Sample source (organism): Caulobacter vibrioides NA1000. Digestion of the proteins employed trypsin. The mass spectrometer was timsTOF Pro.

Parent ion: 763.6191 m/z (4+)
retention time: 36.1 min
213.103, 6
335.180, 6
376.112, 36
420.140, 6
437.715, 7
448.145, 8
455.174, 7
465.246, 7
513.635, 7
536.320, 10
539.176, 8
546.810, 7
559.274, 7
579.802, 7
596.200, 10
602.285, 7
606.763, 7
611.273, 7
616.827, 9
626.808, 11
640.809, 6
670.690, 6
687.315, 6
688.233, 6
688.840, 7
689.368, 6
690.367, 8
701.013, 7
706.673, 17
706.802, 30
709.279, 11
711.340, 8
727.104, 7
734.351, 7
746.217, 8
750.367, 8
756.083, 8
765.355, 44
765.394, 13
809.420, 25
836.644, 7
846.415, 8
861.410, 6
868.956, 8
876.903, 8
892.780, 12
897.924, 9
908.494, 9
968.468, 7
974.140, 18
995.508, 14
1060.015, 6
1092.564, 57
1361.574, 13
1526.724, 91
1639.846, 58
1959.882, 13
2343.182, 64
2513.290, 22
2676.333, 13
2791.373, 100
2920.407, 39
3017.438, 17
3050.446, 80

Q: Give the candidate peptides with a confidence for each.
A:
- MEDYGLPKPDHEPLEAHPSVSGEFLTR - almost certain, 99%

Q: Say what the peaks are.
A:
| m/z | ion |
|---|---|
| 2791.373 | y25 |
| 2343.182 | y21 |
| 1639.846 | y15 |
| 1092.564 | y10 |
| 2920.407 | y26 |
| 376.112 | b3 |
| 706.802 | b12++ |
| 809.420 | y7 |
| 2513.290 | y23 |
| 974.140 | y26+++ |
| 706.673 | y19+++ |
| 995.508 | y9 |
| 2676.333 | y24 |
| 1959.882 | b17 |
| 892.780 | y24+++ |
| 709.279 | b6 |
| 536.320 | y4 |
| 596.200 | b5 |
| 908.494 | y8 |
| 539.176 | b4 |

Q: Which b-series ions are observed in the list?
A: b3, b4, b5, b6, b12 and b17.

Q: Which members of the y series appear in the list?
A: y4, y7, y8, y9, y10, y15, y19, y21, y23, y24, y25 and y26.

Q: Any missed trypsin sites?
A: It has none.

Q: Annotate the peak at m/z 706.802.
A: m/z 706.802 is identified as b12++, representing the first 12 residues (MEDYGLPKPDHE), charge 2+.